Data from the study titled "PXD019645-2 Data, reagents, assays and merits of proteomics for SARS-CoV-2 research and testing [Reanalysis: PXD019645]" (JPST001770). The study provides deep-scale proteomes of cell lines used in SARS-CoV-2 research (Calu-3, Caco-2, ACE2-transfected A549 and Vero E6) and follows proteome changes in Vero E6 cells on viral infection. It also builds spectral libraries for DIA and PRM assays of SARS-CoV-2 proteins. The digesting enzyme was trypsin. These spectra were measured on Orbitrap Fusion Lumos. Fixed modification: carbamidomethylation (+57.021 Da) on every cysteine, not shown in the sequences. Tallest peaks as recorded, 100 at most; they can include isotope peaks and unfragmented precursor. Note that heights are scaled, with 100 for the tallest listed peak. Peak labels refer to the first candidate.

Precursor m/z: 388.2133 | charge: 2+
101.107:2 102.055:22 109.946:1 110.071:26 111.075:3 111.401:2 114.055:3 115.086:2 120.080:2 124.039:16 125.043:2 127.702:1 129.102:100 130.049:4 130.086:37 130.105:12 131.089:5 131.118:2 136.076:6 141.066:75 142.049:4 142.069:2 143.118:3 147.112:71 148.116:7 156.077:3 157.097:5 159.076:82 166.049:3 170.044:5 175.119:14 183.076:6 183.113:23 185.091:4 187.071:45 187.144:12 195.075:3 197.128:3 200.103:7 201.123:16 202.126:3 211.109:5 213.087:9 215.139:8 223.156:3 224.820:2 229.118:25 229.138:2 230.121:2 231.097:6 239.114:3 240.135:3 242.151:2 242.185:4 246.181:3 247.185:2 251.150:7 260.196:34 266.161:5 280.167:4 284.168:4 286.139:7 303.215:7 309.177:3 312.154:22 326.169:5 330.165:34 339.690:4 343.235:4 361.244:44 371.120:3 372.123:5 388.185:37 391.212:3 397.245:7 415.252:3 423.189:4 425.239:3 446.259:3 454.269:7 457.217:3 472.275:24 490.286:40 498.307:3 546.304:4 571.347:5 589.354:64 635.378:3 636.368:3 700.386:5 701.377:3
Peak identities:
  101.107 imm. K
  102.055 imm. E
  129.102 y1-H2O
  130.086 y1-NH3
  130.105 y1-H2O+i
  131.089 y1-NH3+i
  147.112 y1
  148.116 y1+i
  159.076 a2
  187.071 b2
  187.144 int TL-CO
  197.128 int TL-H2O
  201.123 int EV-CO
  202.126 int EV-CO+i
  211.109 int EV-H2O
  213.087 int ET-H2O
  215.139 int TL
  229.118 int EV
  230.121 int EV+i
  231.097 int ET
  242.185 y2-H2O
  260.196 y2
  286.139 b3
  312.154 int VET-H2O
  330.165 int VET
  343.235 y3-H2O
  361.244 y3
  472.275 y4-H2O
  490.286 y4
  571.347 y5-H2O
  589.354 y5
  700.386 y6-H2O
  701.377 y6-NH3
Potential peptides:
- GEVETLK (fairly confident)
PTMs: none; Molecular formula: C33H58N8O13; Calculated monoisotopic mass: 774.4123 Da; Backbone bonds with an ion: 5 of 6; Measured neutral mass: 774.412 Da; Order taken from the database: G1-E2